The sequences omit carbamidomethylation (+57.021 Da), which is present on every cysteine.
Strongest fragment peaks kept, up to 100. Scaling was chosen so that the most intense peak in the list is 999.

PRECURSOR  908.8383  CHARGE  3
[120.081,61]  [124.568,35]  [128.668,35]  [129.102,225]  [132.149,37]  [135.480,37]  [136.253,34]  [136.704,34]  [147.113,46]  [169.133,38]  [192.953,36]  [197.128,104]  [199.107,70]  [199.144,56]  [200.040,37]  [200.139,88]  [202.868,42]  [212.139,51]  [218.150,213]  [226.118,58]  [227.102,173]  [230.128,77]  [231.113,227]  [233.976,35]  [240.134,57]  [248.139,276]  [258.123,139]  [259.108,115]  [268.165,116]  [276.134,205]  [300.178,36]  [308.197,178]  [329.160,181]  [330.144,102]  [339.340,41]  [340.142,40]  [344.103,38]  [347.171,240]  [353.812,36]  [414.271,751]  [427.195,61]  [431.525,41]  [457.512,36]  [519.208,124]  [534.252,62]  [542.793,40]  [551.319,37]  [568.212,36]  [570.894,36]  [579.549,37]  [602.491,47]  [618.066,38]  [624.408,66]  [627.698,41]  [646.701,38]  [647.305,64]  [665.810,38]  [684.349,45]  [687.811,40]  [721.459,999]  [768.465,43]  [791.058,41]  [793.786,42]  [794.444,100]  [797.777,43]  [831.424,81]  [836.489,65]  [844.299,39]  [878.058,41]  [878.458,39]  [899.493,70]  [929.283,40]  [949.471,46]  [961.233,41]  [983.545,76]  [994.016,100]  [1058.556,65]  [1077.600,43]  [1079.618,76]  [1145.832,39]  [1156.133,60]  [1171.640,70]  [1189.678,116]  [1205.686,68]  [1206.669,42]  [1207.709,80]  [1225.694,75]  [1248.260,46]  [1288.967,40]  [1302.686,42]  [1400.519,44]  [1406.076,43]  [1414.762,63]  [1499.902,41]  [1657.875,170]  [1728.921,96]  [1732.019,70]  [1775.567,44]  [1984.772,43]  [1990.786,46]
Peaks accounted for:
147.113 y1
218.150 y2
414.271 y4
624.408 y6
721.459 y7
836.489 y8
1079.618 y10
1207.709 y11
1732.019 y16
1189.678 y21²⁺
276.134 b2
347.171 b3
129.102 y1-H2O
200.139 y2-H2O
258.123 b2-H2O
259.108 b2-NH3
329.160 b3-H2O
330.144 b3-NH3
427.195 b4-NH3
994.016 b17-NH3²⁺
248.139 a2
169.133 PV-CO internal
197.128 PV internal
199.107 PE-CO internal
227.102 PE internal
268.165 PVA internal
308.197 PPI internal
519.208 PEYE internal
647.305 PEYEK internal
120.081 F immonium
Possible sequences:
* QFAPEYEKIANILKDKDPPIPVAK	90%
PTMs: none | Formula: C127H202N30O36 | Matched intensity: 59% | Cleavages seen: 11 of 23 | Order not shown by the fragments: Q1-F2, P4-K8, I9-L13, D15-K16, P19-I20, P21-V22

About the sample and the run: This one is from Homo sapiens. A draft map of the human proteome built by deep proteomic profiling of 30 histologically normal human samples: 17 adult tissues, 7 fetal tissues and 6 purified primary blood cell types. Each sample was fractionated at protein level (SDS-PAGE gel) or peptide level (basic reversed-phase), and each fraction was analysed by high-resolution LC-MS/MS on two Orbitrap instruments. Proteolytic enzyme: trypsin. Acquired with HCD fragmentation.